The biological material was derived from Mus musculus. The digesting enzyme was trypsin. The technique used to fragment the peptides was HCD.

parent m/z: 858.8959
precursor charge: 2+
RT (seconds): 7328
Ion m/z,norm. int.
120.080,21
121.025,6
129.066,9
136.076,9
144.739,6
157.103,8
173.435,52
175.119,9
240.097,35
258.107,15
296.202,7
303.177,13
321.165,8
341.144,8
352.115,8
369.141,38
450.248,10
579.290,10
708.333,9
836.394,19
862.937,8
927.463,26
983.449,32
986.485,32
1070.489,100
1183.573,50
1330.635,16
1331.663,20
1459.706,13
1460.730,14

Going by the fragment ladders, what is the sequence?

Precursor m/z = 858.8959, charge = 2+, neutral mass = 1715.777 Da.

y series, C-terminal residue first, counted from water plus a proton (19.018):
y1 175.119: +156.101 = R
y2 303.177: +128.058 = Q
y3 450.248: +147.071 = F
y4 579.290: +129.042 = E
y5 708.333: +129.043 = E
y6 836.394: +128.061 = Q
y7 983.449: +147.055 = F
y8 1070.489: +87.040 = S
y9 1183.573: +113.084 = L/I
y10 1330.635: +147.062 = F
Delta (MH+ - last y): 386.15 = a gap (residues unknown)

What the steps support is <gap 386.15>FLSFQEEFQR; they leave the rest open. Read L as L or I.

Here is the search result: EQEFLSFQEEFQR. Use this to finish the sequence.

EQE accounts for the 386.15 gap (calc. 386.144).
Peptide mass: 1715.779 Da (calculated).

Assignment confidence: firm, 99%
Annotated peaks:
immonium F 120.080
y1 175.119
b2-H2O 240.097
b2 258.107
y2 303.177
b3-H2O 369.141
y3 450.248
y4 579.290
y5 708.333
y6 836.394
y7 983.449
y8 1070.489
y9 1183.573
y10 1330.635
y11 1459.706